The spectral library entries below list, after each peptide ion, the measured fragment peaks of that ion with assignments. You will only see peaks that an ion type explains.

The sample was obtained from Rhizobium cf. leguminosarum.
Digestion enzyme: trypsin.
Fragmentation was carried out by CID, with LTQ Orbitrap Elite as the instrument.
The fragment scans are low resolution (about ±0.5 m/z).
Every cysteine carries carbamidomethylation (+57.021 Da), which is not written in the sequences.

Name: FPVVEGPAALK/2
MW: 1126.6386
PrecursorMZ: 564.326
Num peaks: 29
244.97 24 b2
278.93 17 y6++
331.10 5 y3
344.09 24 b3
415.19 13 a4
425.09 7 b4-H2O
442.10 10 y9++
443.16 21 b4
490.73 100 y10++
499.18 7 y5
554.18 10 b5-H2O
555.26 20 p-H2O++
556.28 55 y6
557.21 7 y6 M+1
572.12 11 b5
573.20 3 b5 M+1
629.34 5 b6
685.34 78 y7
686.29 21 y7 M+1
708.28 4 b7-H2O
784.38 91 y8
785.36 32 y8 M+1
850.45 3 b9-H2O
868.37 11 b9
883.51 72 y9
884.45 33 y9 M+1
980.44 4 y10
981.41 14 b10
982.51 4 b10 M+1
Probability correct: 0.99

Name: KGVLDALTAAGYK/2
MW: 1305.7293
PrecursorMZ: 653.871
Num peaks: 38
285.07 7 b3
367.10 17 y3
370.27 6 a4
398.12 28 b4
438.09 25 y4
495.16 8 b5-H2O
509.09 16 y5
513.16 44 b5
513.97 7 b5 M+1
567.17 7 b6-NH3
584.24 13 b6
610.12 27 y6
611.13 5 y6 M+1
644.82 36 p-H2O++
697.25 14 b7
698.41 6 b7 M+1
723.29 26 y7
724.25 9 y7 M+1
794.34 87 y8
795.28 29 y8 M+1
798.45 5 b8
851.33 5 b9-H2O
852.43 6 b9-NH3
869.45 10 b9
909.36 94 y9
910.37 44 y9 M+1
922.47 5 b10-H2O
940.50 19 b10
941.45 9 b10 M+1
997.45 31 b11
998.51 14 b11 M+1
1022.50 55 y10
1023.45 25 y10 M+1
1121.41 11 y11
1122.46 6 y11 M+1
1160.52 39 b12
1178.54 100 y12
1179.54 47 y12 M+1
Probability correct: 0.99

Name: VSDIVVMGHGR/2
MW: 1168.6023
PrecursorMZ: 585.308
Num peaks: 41
174.97 3 y1
283.87 11 b3-H2O
301.99 19 b3
369.08 19 y3
369.94 3 y3 M+1
387.09 25 a4
397.10 2 b4-H2O
415.03 33 b4
416.09 6 b4 M+1
426.04 51 y4
427.03 7 y4 M+1
434.59 11 y8++
486.15 16 a5
492.15 63 y9++
514.17 31 b5
515.10 5 b5 M+1
535.80 26 y10++
539.17 2 y5-H2O
557.16 63 y5
558.11 11 y5 M+1
576.16 42 p-H2O++
595.18 2 b6-H2O
613.20 16 b6
614.18 4 b6 M+1
656.21 100 y6
657.19 28 y6 M+1
726.35 3 b7-H2O
744.27 9 b7
745.29 3 b7 M+1
755.28 66 y7
756.28 27 y7 M+1
801.34 4 b8
868.35 9 y8
869.28 2 y8 M+1
910.35 3 a9
938.37 10 b9
939.32 3 b9 M+1
983.38 12 y9
984.39 4 y9 M+1
995.29 4 b10
996.39 2 b10 M+1
Probability correct: 0.99

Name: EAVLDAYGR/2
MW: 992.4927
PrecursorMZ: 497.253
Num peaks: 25
200.84 5 b2
231.92 20 y2
281.98 11 b3-H2O
299.98 9 b3
347.52 6 y6++
395.02 59 y3
395.96 8 y3 M+1
397.09 9 y7++
413.10 6 b4
466.10 42 y4
467.11 7 y4 M+1
488.17 14 p-H2O++
510.17 24 b5-H2O
528.17 3 b5
563.19 4 y5-H2O
581.17 100 y5
582.18 30 y5 M+1
599.20 3 b6
676.28 4 y6-H2O
694.21 44 y6
695.19 13 y6 M+1
744.21 15 b7-H2O
745.18 6 b7-H2O M+1
793.29 9 y7
794.35 4 y7 M+1
Probability correct: 0.99